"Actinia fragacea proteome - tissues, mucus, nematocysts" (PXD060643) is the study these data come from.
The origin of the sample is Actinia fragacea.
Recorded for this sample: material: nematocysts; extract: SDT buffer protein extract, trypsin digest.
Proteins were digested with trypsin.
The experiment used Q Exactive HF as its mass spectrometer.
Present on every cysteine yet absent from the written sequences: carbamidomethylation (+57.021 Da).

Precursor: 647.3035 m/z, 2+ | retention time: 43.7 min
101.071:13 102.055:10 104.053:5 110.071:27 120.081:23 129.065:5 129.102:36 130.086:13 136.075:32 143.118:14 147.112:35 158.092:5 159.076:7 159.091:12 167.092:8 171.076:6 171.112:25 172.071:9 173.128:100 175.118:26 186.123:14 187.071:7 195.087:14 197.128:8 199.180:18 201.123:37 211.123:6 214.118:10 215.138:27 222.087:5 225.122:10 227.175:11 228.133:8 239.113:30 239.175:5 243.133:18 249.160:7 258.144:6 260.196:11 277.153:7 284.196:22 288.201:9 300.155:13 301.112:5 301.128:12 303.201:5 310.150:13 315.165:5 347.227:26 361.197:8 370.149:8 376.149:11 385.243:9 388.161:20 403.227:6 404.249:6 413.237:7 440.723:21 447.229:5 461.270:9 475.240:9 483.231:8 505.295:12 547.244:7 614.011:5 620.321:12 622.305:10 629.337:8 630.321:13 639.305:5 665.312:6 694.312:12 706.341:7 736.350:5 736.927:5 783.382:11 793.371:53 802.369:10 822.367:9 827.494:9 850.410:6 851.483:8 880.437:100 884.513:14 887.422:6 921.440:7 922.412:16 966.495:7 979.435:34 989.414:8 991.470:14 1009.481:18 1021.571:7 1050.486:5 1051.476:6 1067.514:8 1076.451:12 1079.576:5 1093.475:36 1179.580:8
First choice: SLNGEGNFNWR (confidence 99%)
Elemental formula: C56H80N18O18 | Observed mass: 1292.592 Da
Annotated peaks: immonium E (102.055); immonium F (120.081); y1-NH3 (158.092); immonium W (159.091); a2 (173.128); y1 (175.118); b2 (201.123); internal-NGE (301.112); b3 (315.165); y2 (361.197); y3 (475.240); y9^2 (547.244); y4 (622.305); y5 (736.350); y6 (793.371); y7 (922.412); y8 (979.435); y9-NH3 (1076.451); y9 (1093.475)